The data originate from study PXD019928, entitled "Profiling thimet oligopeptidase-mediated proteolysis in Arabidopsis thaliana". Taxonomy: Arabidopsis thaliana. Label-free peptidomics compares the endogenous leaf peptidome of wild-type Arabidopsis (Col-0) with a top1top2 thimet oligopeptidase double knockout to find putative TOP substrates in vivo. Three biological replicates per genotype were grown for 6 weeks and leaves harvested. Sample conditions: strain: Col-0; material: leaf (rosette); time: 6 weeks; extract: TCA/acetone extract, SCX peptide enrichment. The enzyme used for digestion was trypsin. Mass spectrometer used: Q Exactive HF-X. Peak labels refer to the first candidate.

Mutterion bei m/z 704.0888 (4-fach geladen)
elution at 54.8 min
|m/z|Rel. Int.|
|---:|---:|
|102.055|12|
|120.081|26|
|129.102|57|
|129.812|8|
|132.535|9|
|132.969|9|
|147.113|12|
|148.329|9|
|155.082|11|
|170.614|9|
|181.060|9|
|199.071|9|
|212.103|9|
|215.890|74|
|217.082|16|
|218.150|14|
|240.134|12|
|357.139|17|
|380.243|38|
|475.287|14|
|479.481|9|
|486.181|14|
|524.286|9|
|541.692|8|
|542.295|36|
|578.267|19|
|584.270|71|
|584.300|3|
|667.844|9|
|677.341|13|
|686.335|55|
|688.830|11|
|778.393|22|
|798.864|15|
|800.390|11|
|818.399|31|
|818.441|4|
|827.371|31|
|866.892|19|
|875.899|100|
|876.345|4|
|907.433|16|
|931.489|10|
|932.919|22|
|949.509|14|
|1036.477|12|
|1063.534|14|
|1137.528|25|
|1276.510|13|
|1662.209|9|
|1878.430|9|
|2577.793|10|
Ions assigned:
a1: 102.055
Imm-F: 120.081
y1-H2O: 129.102
y1: 147.113
internal PG: 155.082
b2-H2O: 199.071
internal NP: 212.103
b2: 217.082
y2: 218.150
internal PGSD: 357.139
y4: 475.287
internal PGSDE: 486.181
y16(3+): 584.270
y6: 677.341
y12-H2O(2+): 688.830
y7: 778.393
y14(2+): 798.864
b8-H2O: 818.399
y15(2+): 827.371
y16-H2O(2+): 866.892
y16(2+): 875.899
y8: 907.433
b9-H2O: 931.489
y17(2+): 932.919
b9: 949.509
y9: 1036.477
b10: 1063.534
y10: 1137.528
Possible peptides: {"ESFGKLSSLNPGSDEKTEETSDEKAK": 0.99}
Modified residues: none; Chemical formula: C117H189N31O49; Monoisotopic mass: 2812.3250 Da; Matched intensity: 62%; Cleavages seen: 13 of 25; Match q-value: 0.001